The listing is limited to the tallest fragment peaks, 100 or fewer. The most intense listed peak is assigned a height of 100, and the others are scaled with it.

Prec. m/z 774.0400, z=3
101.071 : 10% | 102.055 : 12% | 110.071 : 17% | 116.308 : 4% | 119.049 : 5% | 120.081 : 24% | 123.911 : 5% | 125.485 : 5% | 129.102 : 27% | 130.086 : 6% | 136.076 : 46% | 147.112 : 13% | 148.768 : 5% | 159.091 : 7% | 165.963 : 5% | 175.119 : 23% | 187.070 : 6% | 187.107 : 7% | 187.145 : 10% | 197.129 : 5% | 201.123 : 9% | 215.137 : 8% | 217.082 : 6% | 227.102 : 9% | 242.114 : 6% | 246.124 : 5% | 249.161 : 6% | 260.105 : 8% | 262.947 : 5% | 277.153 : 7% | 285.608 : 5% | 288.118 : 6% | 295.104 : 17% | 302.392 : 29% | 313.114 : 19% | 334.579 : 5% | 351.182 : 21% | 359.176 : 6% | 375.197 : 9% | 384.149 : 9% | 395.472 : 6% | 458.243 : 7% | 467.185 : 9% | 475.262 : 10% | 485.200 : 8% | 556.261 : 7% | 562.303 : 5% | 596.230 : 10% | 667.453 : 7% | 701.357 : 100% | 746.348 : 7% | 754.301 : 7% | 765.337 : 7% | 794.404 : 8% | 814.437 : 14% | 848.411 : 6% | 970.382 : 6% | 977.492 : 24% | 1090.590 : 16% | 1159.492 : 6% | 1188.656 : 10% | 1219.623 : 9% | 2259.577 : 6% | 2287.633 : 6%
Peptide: (pyro)-QNSATESAESIEIYIPEAQTR
Confidence: 99%
Other possibilities: none in contention
PTMs: cyclisation to pyroglutamate on the N-terminus | Explained intensity: 57% | Backbone bonds with an ion: 10 of 20 | Precursor neutral mass: 2319.098 Da | Residues whose order the peaks leave open: Q1-S3, E6-I11, P16-E17, A18-T20
Explained peaks: y1 +R 175.119; y4 +AQT 475.262; y6 +PE 701.357; y6++ 351.182; y7 +I 814.437; y8 +Y 977.492; y9 +I 1090.590; y10 +E 1219.623; b3 +(pyro)-QNS 313.114; b4 +A 384.149; b5 +T 485.200; y4-NH3 458.243; b3-H2O 295.104; b5-H2O 467.185; b6-H2O 596.230; b8-H2O 754.301; b10-H2O 970.382; internal SI 201.123; internal ES 217.082; internal PE 227.102; internal IY-CO 249.161; internal IY 277.153; internal ESA 288.118; imm(Q) 101.071; imm(E) 102.055; imm(Y) 136.076

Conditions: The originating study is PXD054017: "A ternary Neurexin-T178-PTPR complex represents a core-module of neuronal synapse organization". Organisms in this study: Mus musculus and Rattus norvegicus. Conditions of this sample: material: brain membrane fraction; treatment: none (input membranes); method: Q Exactive HF-X, HCD top25. Proteins were digested with trypsin. Method used for fragmentation: HCD.